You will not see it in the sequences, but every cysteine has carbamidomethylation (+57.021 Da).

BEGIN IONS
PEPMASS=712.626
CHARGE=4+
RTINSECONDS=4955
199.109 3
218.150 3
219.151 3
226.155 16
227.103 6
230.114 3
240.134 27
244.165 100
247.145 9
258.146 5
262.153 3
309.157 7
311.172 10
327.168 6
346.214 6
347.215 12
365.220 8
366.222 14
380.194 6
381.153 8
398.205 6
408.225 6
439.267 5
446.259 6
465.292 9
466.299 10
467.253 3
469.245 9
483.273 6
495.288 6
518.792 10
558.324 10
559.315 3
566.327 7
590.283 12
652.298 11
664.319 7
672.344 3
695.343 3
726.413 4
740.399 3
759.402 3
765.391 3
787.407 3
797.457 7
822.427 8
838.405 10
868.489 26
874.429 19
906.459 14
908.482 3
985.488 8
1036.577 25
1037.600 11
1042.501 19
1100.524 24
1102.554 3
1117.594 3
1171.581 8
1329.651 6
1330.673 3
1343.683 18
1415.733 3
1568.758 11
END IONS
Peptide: KETAKPAAAPAPAASAAPEPLKDSAFDPK
Est. probability: 90%
Alternative assignments: nothing close
Elemental formula: C127H203N33O41
Intensity explained: 50%
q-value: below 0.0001
Protein match: Myosin, light polypeptide 4 (Myl4, D6RFU4)
Organism: Mus musculus
Order not fixed by the main ion series: K1-E2, T3-K5, P6-A7, P12-A17, P18-E19, P20-D27, P28-K29
Ion assignments: 199.109: int. PE-CO, 226.155: y2-H2O, 227.103: int. PE, 230.114: int. AAS, 240.134: b2-H2O, 244.165: y2, 258.146: b2, 311.172: int. PAAA, 327.168: int. PAAS, 398.205: int. PAASA, 408.225: int. PAAAP, 483.273: b10++, 518.792: b11++, 558.324: b5, 672.344: y12++, 726.413: b7, 797.457: b8, 868.489: b9, 906.459: y18++, 1036.577: b11, 1117.594: y10, 1343.683: y12

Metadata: The sample comes from Mus musculus. The sample: material: whole brain lysate immunoprecipitate; treatment: anti-Gαo IP, GDP; dose: 100 µM nucleotide; extract: gel plug in-gel tryptic digest. Digestion of the proteins employed trypsin. Acquired on Q Exactive Plus.